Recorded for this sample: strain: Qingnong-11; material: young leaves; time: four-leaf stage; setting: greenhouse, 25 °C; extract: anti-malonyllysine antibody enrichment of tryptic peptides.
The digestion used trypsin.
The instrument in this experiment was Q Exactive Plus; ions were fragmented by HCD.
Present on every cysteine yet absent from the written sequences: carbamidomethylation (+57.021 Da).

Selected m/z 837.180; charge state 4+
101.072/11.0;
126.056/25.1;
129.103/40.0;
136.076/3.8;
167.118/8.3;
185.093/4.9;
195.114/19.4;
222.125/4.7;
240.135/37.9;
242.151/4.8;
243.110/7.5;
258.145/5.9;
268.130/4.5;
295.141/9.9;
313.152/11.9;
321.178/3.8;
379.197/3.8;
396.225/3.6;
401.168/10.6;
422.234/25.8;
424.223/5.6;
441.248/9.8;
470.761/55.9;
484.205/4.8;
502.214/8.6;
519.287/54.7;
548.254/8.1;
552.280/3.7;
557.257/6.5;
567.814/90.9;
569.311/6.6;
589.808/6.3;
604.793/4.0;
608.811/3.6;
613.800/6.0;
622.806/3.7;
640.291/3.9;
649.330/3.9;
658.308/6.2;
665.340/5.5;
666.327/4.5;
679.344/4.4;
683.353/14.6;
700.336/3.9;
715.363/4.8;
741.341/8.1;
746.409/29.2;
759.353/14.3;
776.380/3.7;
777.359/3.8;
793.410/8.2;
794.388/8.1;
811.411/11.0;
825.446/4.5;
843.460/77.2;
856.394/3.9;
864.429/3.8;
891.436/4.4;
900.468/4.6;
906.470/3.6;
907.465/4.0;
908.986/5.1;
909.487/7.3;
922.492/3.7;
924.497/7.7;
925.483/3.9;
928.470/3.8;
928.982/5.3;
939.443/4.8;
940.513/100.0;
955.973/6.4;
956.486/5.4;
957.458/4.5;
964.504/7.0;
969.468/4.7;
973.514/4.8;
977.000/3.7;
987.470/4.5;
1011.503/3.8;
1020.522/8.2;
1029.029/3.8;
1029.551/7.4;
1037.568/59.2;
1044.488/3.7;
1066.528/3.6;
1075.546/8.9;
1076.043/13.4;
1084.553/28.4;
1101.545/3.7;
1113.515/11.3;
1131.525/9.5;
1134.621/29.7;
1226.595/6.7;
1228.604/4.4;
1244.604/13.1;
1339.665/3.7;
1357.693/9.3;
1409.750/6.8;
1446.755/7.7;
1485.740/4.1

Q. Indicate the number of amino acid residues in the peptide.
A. The peptide has 31 residues.

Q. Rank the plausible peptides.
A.
* EKPSTDTPTSSLLQNQKPSQPPPPPSK[+86.0004]ASSK - 0.99

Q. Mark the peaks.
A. Imm-Q (101.072); y1-H2O (129.103); b2-H2O (240.135); b2 (258.145); y5-NH3(2+) (295.141); internal-PSQ (313.152); y3 (321.178); internal-PPPS (379.197); internal-PSTD (401.168); b4-H2O (424.223); internal-QKPS (441.248); internal-PSTDT (502.214); b11-H2O(2+) (557.257); y11(2+) (589.808); b12-H2O(2+) (613.800); b12(2+) (622.806); b6-H2O (640.291); b6 (658.308); b13(2+) (679.344); b7-H2O (741.341); b7 (759.353); b8 (856.394); b16(2+) (864.429); b17(2+) (928.470); b17(2+) iso1 (928.982); b9-H2O (939.443); b9 (957.458); b18(2+) (977.000); b19-H2O(2+) (1011.503); b19(2+) (1020.522); b10 (1044.488); b20-H2O(2+) (1075.546); b20-NH3(2+) (1076.043); b20(2+) (1084.553); b11-H2O (1113.515); b11 (1131.525); b12-H2O (1226.595); b12 (1244.604); b13-H2O (1339.665); b13 (1357.693); b14 (1485.740)

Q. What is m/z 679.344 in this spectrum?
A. At m/z 679.344: b13(2+), corresponding to the first 13 residues (EKPSTDTPTSSLL), charge 2+.

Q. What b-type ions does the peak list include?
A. b2, b6, b7, b8, b9, b10, b11, b12, b13, b14, b16, b17, b18, b19 and b20.

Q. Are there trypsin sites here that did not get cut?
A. Zero missed sites.